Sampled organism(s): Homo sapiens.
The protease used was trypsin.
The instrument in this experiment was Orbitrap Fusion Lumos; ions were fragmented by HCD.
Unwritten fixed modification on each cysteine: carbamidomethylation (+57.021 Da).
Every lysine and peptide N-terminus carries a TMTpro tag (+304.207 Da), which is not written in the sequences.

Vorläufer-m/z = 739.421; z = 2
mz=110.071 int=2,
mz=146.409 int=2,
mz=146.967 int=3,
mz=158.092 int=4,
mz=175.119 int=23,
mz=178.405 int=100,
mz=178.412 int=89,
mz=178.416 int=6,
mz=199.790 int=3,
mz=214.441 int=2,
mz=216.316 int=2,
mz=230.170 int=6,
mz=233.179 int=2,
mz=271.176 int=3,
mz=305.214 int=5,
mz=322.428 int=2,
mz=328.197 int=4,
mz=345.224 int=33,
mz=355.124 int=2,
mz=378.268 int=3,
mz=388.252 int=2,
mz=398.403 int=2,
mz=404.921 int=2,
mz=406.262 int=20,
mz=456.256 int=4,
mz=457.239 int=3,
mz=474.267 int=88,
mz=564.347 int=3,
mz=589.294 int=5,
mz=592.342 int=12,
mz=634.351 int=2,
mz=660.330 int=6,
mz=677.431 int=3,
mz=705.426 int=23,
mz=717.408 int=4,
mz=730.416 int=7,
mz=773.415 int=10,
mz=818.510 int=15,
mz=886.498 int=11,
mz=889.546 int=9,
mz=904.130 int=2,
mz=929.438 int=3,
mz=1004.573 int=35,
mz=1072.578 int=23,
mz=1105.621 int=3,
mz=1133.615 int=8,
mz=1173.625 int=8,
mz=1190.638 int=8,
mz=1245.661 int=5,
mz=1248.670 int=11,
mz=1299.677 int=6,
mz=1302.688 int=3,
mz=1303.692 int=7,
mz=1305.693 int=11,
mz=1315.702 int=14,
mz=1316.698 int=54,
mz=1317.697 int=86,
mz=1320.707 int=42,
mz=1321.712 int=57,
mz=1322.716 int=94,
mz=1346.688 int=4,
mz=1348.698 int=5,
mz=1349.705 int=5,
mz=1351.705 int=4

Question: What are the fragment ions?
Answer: y1 (175.119) | y3 (345.224) | y4 (474.267) | y5 (589.294) | y6 (660.330) | y7 (773.415) | y8 (886.498) | y9 (1072.578) | b1 (406.262) | b2 (592.342) | b3 (705.426) | b4 (818.510) | b5 (889.546) | b6 (1004.573) | b7 (1133.615) | b8 (1190.638) | y1-NH3 (158.092) | y2-NH3 (271.176) | y3-NH3 (328.197) | y4-H2O (456.256) | y4-NH3 (457.239) | a1 (378.268) | a2 (564.347) | a3 (677.431) | a7 (1105.621) | parent-H2O^2 (730.416) | whole tag (305.214)

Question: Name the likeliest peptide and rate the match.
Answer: TWLLADEGLR 0.99